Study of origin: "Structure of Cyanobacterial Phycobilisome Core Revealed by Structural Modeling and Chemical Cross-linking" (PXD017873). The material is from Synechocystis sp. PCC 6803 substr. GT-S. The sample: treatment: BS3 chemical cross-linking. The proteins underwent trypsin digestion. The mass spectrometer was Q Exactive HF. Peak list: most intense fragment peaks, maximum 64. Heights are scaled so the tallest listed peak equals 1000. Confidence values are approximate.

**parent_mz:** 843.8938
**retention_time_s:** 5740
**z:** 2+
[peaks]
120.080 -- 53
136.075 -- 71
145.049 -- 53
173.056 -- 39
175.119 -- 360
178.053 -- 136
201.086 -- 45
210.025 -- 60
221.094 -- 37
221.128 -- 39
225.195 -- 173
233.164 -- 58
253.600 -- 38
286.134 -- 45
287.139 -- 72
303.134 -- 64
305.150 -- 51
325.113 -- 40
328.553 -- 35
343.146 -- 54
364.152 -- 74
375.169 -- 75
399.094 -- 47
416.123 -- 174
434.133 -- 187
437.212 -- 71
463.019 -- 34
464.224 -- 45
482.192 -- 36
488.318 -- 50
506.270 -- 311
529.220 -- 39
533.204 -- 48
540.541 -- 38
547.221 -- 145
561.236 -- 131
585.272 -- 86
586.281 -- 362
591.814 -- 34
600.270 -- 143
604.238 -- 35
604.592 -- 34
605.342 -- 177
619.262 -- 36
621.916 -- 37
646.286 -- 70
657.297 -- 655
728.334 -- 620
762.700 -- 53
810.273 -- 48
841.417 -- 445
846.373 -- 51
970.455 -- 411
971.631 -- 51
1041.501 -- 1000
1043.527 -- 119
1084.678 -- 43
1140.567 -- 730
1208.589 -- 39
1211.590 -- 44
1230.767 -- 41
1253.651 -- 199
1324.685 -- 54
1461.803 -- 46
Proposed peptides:
- GDCSAIVAEIAGYFDR - near certain
Monoisotopic mass: 1685.7719 Da | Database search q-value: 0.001 | Protein: C-phycocyanin beta subunit (cpcB, Q54714) | Position in protein: 151-166 | Measured neutral mass: 1685.773 Da
Peak annotations: y1 at 175.12, y3 at 437.21, y4 at 600.27, y5 at 657.30, y6 at 728.33, y7 at 841.42, y8 at 970.46, y9 at 1041.50, y10 at 1140.57, y11 at 1253.65, y12 at 1324.69, b2 at 173.06, b5 at 434.13, b6 at 547.22, b7 at 646.29, b9 at 846.37, b5-18 at 416.12, int(AE) at 201.09, int(GY) at 221.09, int(CSAI) at 375.17, F immonium at 120.08, Y immonium at 136.08